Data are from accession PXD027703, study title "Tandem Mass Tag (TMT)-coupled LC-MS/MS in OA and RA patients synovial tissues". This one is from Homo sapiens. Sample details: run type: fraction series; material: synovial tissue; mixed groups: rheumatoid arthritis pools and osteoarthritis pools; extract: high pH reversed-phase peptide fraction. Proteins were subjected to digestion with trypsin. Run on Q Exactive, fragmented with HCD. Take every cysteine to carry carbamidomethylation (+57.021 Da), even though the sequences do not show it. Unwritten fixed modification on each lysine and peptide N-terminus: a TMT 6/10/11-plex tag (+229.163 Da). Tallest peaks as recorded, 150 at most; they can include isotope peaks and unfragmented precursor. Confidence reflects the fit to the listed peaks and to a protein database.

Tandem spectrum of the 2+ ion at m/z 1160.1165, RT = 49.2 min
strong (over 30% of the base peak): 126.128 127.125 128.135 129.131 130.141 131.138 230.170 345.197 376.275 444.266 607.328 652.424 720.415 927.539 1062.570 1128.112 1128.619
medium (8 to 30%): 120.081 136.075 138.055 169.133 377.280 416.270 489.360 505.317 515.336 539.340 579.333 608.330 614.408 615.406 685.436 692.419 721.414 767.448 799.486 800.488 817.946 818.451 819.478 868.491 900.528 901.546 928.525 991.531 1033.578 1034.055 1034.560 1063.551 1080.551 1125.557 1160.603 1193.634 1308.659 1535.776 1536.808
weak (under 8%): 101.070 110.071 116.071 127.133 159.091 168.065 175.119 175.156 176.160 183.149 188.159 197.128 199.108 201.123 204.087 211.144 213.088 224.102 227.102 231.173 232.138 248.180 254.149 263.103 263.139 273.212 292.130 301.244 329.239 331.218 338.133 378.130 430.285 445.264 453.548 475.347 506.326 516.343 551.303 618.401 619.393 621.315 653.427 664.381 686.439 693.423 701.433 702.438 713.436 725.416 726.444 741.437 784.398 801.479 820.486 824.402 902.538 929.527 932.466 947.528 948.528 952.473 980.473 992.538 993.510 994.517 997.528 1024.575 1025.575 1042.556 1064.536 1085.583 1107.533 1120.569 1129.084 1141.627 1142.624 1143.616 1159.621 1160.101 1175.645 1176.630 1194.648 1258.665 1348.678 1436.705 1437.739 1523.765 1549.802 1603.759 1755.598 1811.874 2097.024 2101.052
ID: DVYIVQDLM[Oxidation]ETDLYK
ID confidence: 99%
Mods: oxidation on M9 | Formula: C99[13C]8H169N19[15N]2O33S | Matched intensity: 62% | Bonds covered: 14 of 14 | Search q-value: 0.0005 | Precursor neutral mass: 2318.218 Da | Order taken from the database: none
Labelled peaks: 376.275 y1; 539.340 y2; 652.424 y3; 767.448 y4; 868.491 y5; 997.528 y6; 345.197 b1; 444.266 b2; 607.328 b3; 720.415 b4; 819.478 b5; 947.528 b6; 1062.570 b7; 1175.645 b8; 801.479 b5-H2O; 1535.776 b11-NH3; 416.270 a2; 579.333 a3; 692.419 a4; 1128.112 parent-CH4SO^2; 263.139 int VY; 378.130 int M[Oxidation]ET; 101.070 immonium Q; 136.075 immonium Y; 230.170 intact tag; 126.128 reporter ion; 127.125 reporter ion; 127.133 reporter ion; 128.135 reporter ion; 129.131 reporter ion; 130.141 reporter ion; 131.138 reporter ion; 231.173 intact tag iso1; 377.280 y1 iso1; 608.330 b3 iso1; 653.427 y3 iso1; 693.423 a4 iso1; 721.414 b4 iso1; 820.486 b5 iso1; 948.528 b6 iso1; 1128.619 parent-CH4SO^2 iso1